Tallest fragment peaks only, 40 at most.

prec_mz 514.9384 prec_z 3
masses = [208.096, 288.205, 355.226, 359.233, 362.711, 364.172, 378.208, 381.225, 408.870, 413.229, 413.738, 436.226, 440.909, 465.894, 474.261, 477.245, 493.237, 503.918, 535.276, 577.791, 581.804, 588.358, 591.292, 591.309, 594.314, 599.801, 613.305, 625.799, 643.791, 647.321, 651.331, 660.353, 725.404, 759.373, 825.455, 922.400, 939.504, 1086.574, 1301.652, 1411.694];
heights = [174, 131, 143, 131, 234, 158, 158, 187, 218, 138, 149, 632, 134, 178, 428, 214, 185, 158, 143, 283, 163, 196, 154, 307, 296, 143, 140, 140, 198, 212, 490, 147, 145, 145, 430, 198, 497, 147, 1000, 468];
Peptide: LQNTFNTHLDIAR
Estimated confidence: 99%
PTMs: none
Elemental formula: C67H107N21O21
Theoretical neutral mass: 1541.7950 Da
Error: -1.1 ppm
Intensity explained: 47%
Bond coverage: 9 of 12
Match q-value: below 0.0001
Protein match: Isocitrate lyase (CCNA_01841, A0A0H3C983)
Location: 37-49
Taxon: Caulobacter vibrioides
Peaks accounted for:
- 1301.652: y11
- 939.504: y8
- 651.331: y11(2+)
- 1411.694: y12-18
- 825.455: y7
- 474.261: y4
- 594.314: y10(2+)
- 362.711: y6(2+)
- 477.245: y12(3+)
- 1086.574: y9
- 535.276: b9(2+)
- 413.229: y7(2+)
- 359.233: y3

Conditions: Sample source (organism): Caulobacter vibrioides NA1000. Conditions of this sample: strain: NA1000; medium: PYE. The proteins underwent trypsin digestion. Data acquired on timsTOF Pro.